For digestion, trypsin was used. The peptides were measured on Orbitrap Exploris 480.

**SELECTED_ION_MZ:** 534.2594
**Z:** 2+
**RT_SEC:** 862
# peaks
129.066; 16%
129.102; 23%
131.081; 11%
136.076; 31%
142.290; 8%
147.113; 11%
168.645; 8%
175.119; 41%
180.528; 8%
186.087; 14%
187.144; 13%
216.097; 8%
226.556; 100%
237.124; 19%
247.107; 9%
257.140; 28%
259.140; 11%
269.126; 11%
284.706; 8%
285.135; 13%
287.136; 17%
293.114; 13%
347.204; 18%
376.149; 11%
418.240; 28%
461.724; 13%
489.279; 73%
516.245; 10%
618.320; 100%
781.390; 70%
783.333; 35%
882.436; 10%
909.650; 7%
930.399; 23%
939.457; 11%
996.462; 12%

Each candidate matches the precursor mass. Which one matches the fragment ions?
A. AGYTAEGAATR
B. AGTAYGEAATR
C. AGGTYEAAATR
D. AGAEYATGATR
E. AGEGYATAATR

C: AGGTYEAAATR. Matched b and y ions: 6 for A, 6 for B, 12 for C, 5 for D and 6 for E.

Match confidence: 99%
Peak annotations: 129.07: b2; 136.08: imm Y; 175.12: y1; 186.09: b3; 216.10: int(GGT); 259.14: y2-NH3; 269.13: b4-H2O; 287.14: b4; 293.11: int(YE); 347.20: y3; 418.24: y4; 461.72: y9-NH3^2; 489.28: y5; 618.32: y6; 781.39: y7; 882.44: y8; 939.46: y9; 996.46: y10